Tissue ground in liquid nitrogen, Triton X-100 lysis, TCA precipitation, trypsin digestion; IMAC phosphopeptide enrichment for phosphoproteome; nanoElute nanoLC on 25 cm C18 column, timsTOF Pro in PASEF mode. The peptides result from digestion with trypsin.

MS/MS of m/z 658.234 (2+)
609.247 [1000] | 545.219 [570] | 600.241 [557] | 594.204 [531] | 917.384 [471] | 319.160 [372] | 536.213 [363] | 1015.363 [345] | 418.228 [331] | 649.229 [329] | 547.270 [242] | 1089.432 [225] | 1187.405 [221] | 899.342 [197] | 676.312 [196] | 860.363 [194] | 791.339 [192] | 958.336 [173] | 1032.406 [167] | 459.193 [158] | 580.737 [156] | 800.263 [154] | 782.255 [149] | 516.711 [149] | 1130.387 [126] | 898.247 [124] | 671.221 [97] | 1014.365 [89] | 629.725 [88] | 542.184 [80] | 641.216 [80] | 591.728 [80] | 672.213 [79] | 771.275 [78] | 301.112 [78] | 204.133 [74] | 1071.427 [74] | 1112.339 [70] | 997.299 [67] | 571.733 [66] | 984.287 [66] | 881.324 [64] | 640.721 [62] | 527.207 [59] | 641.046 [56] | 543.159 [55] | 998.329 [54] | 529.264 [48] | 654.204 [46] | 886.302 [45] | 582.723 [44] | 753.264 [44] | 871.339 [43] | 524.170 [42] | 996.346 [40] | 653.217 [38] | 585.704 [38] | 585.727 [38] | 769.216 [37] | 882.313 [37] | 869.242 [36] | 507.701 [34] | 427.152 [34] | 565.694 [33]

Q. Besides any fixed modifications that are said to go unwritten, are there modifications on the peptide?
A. Yes - phosphorylation on S6.

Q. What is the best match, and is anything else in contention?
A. GAGDGS[Phospho]DEEVDGK
How sure: secure, 99%

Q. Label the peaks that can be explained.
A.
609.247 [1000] p-H3PO4²⁺ | 545.219 [570] y11-H3PO4²⁺ | 600.241 [557] unknown | 594.204 [531] y11²⁺ | 917.384 [471] y9-H3PO4 | 319.160 [372] y3 | 536.213 [363] unknown | 1015.363 [345] y9 | 418.228 [331] y4 | 649.229 [329] p-H2O²⁺ | 547.270 [242] y5 | 1089.432 [225] y11-H3PO4 | 1187.405 [221] y11 | 899.342 [197] b10-H3PO4 | 676.312 [196] y6 | 860.363 [194] y8-H3PO4 | 791.339 [192] y7 | 958.336 [173] y8 | 1032.406 [167] y10-H3PO4 | 459.193 [158] y9-H3PO4²⁺ | 580.737 [156] y12-H3PO4²⁺ | 800.263 [154] b9-H3PO4 | 782.255 [149] unknown | 516.711 [149] y10-H3PO4²⁺ | 1130.387 [126] y10 | 898.247 [124] b9 | 671.221 [97] b8-H3PO4 | 1014.365 [89] b11-H3PO4 | 629.725 [88] y12²⁺ | 542.184 [80] b7-H3PO4 | 641.216 [80] unknown | 591.728 [80] unknown | 672.213 [79] unknown | 771.275 [78] unknown | 301.112 [78] b4 | 204.133 [74] y2 | 1071.427 [74] unknown | 1112.339 [70] b11 | 997.299 [67] unknown | 571.733 [66] unknown | 984.287 [66] unknown | 881.324 [64] unknown | 640.721 [62] unknown | 527.207 [59] unknown | 641.046 [56] unknown | 543.159 [55] unknown | 998.329 [54] y9-NH3 | 529.264 [48] y5-H2O | 654.204 [46] unknown | 886.302 [45] unknown | 582.723 [44] unknown | 753.264 [44] unknown | 871.339 [43] unknown | 524.170 [42] unknown | 996.346 [40] unknown | 653.217 [38] unknown | 585.704 [38] unknown | 585.727 [38] unknown | 769.216 [37] unknown | 882.313 [37] unknown | 869.242 [36] unknown | 507.701 [34] unknown | 427.152 [34] b6-H3PO4 | 565.694 [33] y10²⁺

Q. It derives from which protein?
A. Myosin-9 (MYH9, P35579), residues 1938 to 1950.

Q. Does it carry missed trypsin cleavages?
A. Zero.

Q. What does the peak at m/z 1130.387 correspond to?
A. The annotation at m/z 1130.387 is y10, which stands for the last 10 residues (DGSDEEVDGK), charge 1+.

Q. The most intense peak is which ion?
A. What appears at m/z 609.247 is p-H3PO4²⁺, namely the whole peptide after loss of phosphoric acid.